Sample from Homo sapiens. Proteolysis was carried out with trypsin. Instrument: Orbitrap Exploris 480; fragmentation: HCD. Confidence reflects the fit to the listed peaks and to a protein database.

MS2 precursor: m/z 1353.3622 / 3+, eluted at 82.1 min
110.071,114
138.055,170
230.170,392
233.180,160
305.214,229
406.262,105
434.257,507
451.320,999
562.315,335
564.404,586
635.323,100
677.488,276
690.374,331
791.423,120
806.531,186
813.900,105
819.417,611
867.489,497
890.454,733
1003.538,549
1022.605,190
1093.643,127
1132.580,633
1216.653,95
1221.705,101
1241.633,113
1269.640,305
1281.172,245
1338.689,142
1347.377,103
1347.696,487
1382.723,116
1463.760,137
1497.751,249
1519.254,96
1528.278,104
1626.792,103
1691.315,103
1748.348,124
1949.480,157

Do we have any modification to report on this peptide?
Yes, modified as follows: a TMTpro tag on the N-terminus and a TMTpro tag on K29.

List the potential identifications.
(tmtpro)-EQQEAIEHIDEVQNEIDRLNEQASEEILK(tmtpro) (confidence 0.99)

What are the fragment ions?
451.320: y1 | 890.454: b5 | 1132.580: b7 | 819.417: b4 | 564.404: y2 | 1003.538: b6 | 434.257: b1 | 867.489: y12²⁺ | 1347.696: prec-NH3³⁺ | 562.315: b2 | 690.374: b3 | 1269.640: b8 | 677.488: y3 | 1497.751: b10 | 1281.172: y19²⁺ | 305.214: tag ion | 1022.605: y6 | 806.531: y4 | 1338.689: y20²⁺ | 1463.760: y22²⁺ | 1093.643: y7 | 791.423: a4 | 1382.723: b9 | 110.071: immonium H | 813.900: b11²⁺ | 406.262: a1 | 1528.278: y23²⁺ | 1691.315: b26²⁺ | 1626.792: b11 | 1221.705: y8 | 635.323: b8²⁺ | 1216.653: y18²⁺

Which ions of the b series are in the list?
b1, b2, b3, b4, b5, b6, b7, b8, b9, b10, b11 and b26.

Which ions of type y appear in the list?
y1, y2, y3, y4, y6, y7, y8, y12, y18, y19, y20, y22 and y23.

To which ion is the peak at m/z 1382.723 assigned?
The ion b9 gives the peak at m/z 1382.723; it corresponds to the first 9 residues (EQQEAIEHI), charge 1+.

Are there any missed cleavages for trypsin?
Missed after R18; count 1.